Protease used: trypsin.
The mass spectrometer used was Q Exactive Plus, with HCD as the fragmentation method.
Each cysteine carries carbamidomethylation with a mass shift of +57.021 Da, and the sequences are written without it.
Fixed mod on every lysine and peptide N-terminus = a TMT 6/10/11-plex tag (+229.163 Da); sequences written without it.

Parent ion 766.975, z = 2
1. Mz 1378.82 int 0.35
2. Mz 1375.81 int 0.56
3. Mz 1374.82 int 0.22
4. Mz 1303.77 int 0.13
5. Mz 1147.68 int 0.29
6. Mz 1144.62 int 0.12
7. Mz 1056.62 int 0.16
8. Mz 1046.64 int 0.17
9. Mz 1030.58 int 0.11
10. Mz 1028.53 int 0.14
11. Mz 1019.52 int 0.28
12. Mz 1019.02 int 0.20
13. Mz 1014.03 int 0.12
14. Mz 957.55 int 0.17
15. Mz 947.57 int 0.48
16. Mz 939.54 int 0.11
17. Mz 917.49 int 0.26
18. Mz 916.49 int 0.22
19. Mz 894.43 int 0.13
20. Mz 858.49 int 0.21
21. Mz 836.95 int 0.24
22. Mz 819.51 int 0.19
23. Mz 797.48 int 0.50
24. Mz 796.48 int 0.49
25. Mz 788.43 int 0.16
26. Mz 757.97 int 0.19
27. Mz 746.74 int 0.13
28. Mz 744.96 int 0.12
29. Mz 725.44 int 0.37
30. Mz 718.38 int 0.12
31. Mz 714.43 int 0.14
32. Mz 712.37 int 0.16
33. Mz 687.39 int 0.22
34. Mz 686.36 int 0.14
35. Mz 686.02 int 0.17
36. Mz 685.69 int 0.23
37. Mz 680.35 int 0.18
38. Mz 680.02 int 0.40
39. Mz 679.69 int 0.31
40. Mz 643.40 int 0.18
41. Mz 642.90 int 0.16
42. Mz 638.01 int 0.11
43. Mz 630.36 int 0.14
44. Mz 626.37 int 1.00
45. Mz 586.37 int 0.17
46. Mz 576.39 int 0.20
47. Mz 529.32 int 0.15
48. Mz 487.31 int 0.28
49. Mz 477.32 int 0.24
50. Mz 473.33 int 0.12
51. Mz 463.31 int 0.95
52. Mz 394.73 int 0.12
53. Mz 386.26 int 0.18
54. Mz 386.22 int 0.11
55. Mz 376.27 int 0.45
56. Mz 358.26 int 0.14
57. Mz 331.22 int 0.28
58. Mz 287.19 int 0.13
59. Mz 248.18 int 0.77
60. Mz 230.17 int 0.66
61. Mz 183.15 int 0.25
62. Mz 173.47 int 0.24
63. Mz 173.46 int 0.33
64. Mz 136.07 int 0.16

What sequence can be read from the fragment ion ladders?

With a charge of 2+, the precursor at m/z 766.975 amounts to 1531.935 Da as a neutral molecule.

We read the y series from the C-terminus, starting from water plus a proton (19.018):
y1 376.27: +357.25 = K(+229.16)
y2 477.32: +101.05 = T
y3 576.39: +99.07 = V
y(n) 819.51: +243.12 = a gap consistent with G + W, or R + S
y(n) 947.57: +128.06 = a gap consistent with Q, or A + G
y(n) 1046.64: +99.07 = V
y(n) 1147.68: +101.04 = T
Step from the last y ion to MH+: 385.26 = a gap consistent with R, or G + V, after taking off the terminal +229.16

b ions read from the N-terminal end; the starting point is a proton (1.007):
b1 287.19: +286.18 = G with the terminal +229.16
b2 386.26: +99.07 = V
b3 487.31: +101.05 = T
b4 586.37: +99.06 = V
b(n) 714.43: +128.06 = a gap consistent with Q, or A + G
b(n) 858.49: +144.06 = a gap consistent with G + S
b(n) 957.55: +99.06 = V
b(n) 1056.62: +99.07 = V
Gap between the last b ion and the whole peptide (MH+, less water): 458.31 = a gap consistent with K(+229.16) + T

So far the sequence reads GVTV[128.06][144.06]VVTK, with masses in place of the unread parts.

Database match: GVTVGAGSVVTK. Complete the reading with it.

Gap 128.06 -> GA (128.059)
Gap 144.06 -> GS (144.053)
Whole peptide: calculated 1531.934 Da, measured 1531.935.

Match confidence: 0.99
What each peak is: 230.17 = intact tag, 287.19 = b1, 358.26 = a2, 376.27 = y1, 386.26 = b2, 477.32 = y2, 487.31 = b3, 576.39 = y3, 586.37 = b4, 714.43 = b6, 757.97 = p-H2O++, 819.51 = y6, 858.49 = b8, 939.54 = b9-H2O, 947.57 = y8, 957.55 = b9, 1046.64 = y9, 1056.62 = b10, 1147.68 = y10